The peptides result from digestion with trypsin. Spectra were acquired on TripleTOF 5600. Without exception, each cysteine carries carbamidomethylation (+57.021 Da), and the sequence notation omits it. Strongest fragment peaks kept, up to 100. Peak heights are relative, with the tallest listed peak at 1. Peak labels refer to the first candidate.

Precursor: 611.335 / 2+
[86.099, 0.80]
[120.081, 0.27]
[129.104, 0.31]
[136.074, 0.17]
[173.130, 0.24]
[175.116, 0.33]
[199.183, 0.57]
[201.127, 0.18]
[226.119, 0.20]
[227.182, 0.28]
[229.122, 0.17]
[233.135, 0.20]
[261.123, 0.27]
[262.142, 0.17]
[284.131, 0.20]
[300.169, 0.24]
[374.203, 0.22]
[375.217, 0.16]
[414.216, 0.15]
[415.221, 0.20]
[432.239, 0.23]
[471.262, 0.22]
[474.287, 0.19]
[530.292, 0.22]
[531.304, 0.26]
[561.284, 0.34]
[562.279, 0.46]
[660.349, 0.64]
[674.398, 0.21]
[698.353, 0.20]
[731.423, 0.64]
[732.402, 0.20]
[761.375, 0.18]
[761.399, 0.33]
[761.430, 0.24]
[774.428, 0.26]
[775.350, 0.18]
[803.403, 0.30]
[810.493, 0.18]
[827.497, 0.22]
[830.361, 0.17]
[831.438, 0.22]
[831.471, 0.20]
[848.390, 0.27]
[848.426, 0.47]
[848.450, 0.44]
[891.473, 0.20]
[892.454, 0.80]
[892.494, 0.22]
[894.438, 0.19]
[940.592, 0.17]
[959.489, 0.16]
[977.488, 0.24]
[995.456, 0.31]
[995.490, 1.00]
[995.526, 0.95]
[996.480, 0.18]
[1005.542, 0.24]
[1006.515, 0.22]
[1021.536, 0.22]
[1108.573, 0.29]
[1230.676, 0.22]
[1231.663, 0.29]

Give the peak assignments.
175.116 y1 +R | 432.239 y3 +WA | 561.284 y4 +E | 660.349 y5 +V | 761.399 y6 +T | 848.426 y7 +S | 995.490 y8 +F | 1108.573 y9 +L | 977.488 y8-H2O | 199.183 a2 | 86.099 imm(L/I) | 120.081 imm(F)

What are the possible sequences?
#1 LLFSTVEWAR (0.99)